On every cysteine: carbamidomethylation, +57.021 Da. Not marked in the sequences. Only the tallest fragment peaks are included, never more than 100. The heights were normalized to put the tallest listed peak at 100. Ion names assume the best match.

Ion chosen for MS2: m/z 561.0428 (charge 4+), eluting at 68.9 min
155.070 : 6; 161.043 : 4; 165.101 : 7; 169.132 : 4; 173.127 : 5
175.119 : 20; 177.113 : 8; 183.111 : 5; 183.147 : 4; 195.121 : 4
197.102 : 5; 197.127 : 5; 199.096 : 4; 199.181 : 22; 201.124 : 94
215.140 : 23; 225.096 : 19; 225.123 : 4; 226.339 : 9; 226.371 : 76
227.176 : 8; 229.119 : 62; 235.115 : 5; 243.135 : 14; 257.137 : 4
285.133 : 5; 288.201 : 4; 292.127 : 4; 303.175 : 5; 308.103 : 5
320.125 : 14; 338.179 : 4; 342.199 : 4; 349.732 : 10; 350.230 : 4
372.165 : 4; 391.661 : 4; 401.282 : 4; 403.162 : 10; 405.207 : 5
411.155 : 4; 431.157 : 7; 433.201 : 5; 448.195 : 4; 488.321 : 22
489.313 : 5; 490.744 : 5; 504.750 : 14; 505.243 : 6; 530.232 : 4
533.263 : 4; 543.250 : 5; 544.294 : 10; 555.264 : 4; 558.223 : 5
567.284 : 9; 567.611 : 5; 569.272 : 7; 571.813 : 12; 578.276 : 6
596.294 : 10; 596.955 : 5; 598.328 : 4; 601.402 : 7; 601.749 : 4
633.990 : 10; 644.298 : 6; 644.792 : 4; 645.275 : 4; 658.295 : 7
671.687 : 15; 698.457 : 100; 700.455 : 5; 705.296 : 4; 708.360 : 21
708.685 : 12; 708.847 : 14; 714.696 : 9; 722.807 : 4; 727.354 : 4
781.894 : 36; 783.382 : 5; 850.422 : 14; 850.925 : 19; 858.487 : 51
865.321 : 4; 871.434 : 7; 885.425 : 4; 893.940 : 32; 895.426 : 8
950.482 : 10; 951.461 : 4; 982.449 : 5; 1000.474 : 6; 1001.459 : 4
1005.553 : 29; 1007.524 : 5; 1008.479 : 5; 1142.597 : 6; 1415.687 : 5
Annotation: [(175.12, "y1"), (288.20, "y2"), (401.28, "y3"), (488.32, "y4"), (601.40, "y5"), (698.46, "y6"), (349.73, "y6^2"), (858.49, "y7"), (1005.55, "y8"), (1142.60, "y9"), (571.81, "y9^2"), (708.36, "y12^2"), (781.89, "y13^2"), (850.42, "y14^2"), (567.28, "y14^3"), (893.94, "y15^2"), (596.29, "y15^3"), (950.48, "y16^2"), (633.99, "y16^3"), (671.69, "y17^3"), (714.70, "y18^3"), (229.12, "b2"), (342.20, "b3"), (885.43, "y15-NH3^2"), (201.12, "a2"), (197.10, "int. SH-CO"), (199.18, "int. LL-CO"), (215.14, "int. EL-CO"), (225.10, "int. SH"), (225.12, "int. EL-H2O"), (227.18, "int. LL"), (243.14, "int. EL"), (257.14, "int. HF-CO"), (285.13, "int. HF"), (292.13, "int. FGS"), (372.17, "int. SHF"), (850.93, "y14^2 13C")]
Best hit: VELLSHFGSEHFCPLSLIR
Chance of being right: 0.99
Also possible: n/a
Theoretical neutral mass: 2240.1412 Da
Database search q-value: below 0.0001
From protein: SUN domain-containing ossification factor (SUCO, Q9UBS9)
Species: Homo sapiens
Observed mass: 2240.142 Da
Residues whose order the peaks leave open: G8-E10

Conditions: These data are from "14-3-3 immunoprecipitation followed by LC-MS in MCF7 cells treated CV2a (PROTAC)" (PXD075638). The sample under study is from Homo sapiens. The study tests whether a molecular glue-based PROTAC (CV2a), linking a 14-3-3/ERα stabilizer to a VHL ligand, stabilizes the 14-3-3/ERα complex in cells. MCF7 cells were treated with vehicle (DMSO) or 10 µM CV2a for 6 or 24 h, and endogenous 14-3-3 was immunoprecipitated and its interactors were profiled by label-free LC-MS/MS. Experimental condition: strain: MCF7; material: cells; extract: pan-14-3-3 immunoprecipitation. The peptides come from proteins digested with trypsin. Fragmentation by HCD; spectra measured on Orbitrap Exploris 480.